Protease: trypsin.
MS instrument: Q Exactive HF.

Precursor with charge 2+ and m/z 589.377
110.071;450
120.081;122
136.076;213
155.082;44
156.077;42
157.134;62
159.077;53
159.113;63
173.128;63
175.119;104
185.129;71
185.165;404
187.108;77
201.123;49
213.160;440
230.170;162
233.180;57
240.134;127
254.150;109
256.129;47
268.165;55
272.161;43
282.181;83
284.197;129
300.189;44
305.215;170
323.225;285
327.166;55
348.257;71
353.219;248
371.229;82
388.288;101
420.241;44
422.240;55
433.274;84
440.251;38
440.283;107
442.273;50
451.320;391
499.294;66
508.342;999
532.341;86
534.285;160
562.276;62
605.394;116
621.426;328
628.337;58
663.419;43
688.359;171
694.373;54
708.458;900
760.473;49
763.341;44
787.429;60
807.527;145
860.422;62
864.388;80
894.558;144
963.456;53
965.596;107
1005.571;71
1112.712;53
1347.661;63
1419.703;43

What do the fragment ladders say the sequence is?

Precursor: m/z 589.377; charge: 2+; neutral mass: 1176.739 Da.

y series, C-terminal end first, starting from the mass of water plus a proton (19.018):
y1 451.320: +432.302 = K(+304.21)
y2 508.342: +57.022 = G
y3 621.426: +113.084 = L/I
y4 708.458: +87.032 = S
y5 807.527: +99.069 = V
y6 894.558: +87.031 = S
y7 965.596: +71.038 = A
Subtracting the last y ion from MH+: 212.15 = a mass that would fit L/I + V

b ladder, starting at 1.007 for a proton, read from the N-terminus:
b2 213.160: +212.153 = a mass that would fit L/I + V
b3 284.197: +71.037 = A
b4 371.229: +87.032 = S

These steps get as far as [212.153]ASVSLGK[TMTpro], leaving the gaps open. Read L as L or I.

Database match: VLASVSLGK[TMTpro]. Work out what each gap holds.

- VL: calculated 212.152, observed 212.153
The peptide's calculated mass is 1176.740 Da.

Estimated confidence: 99%
Identified fragments:
| m/z | ion |
|---|---|
| 157.134 | internal LA-28 |
| 159.077 | internal AS |
| 159.113 | internal SV-28 |
| 173.128 | internal SL-28 |
| 185.129 | internal LA |
| 185.165 | a2 |
| 187.108 | internal SV |
| 201.123 | internal SL |
| 213.160 | b2 |
| 254.150 | internal LAS-18 |
| 272.161 | internal LAS |
| 282.181 | internal VSL-18 |
| 284.197 | b3 |
| 300.189 | internal VSL |
| 305.215 | intact tag |
| 353.219 | b4-18 |
| 371.229 | b4 |
| 451.320 | y1 |
| 508.342 | y2 |
| 621.426 | y3 |
| 708.458 | y4 |
| 807.527 | y5 |
| 894.558 | y6 |
| 965.596 | y7 |